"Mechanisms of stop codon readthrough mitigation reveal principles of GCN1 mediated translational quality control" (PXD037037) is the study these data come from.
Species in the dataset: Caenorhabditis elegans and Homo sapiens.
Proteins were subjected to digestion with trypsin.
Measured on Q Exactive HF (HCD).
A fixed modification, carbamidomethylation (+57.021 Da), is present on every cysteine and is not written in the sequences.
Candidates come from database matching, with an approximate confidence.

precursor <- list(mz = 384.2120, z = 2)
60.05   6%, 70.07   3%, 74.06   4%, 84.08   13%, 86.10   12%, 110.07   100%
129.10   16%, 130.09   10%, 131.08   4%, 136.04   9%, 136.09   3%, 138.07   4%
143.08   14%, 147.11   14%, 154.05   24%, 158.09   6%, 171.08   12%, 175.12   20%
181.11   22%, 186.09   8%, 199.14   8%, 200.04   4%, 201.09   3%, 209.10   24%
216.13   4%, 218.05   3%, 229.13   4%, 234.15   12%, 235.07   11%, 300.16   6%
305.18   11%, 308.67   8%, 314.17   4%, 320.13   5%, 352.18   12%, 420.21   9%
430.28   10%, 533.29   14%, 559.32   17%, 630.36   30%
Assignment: HAELAAR - firm, 99%
Mods: none
Calculated monoisotopic mass: 766.4086 Da
Matched intensity: 54%
Protein: Intermediate filament protein ifa-3 (ifa-3, Q21065)
Location: 343-349
Annotated peaks:
y1: 175.12
y4: 430.28
y5: 559.32
y6: 630.36
b2: 209.10
y1-NH3: 158.09
y2-NH3: 229.13
b3-H2O: 320.13
a2: 181.11
internal-AA: 143.08
internal-AE: 201.09
internal-AEL: 314.17
imm(L/I): 86.10
imm(H): 110.07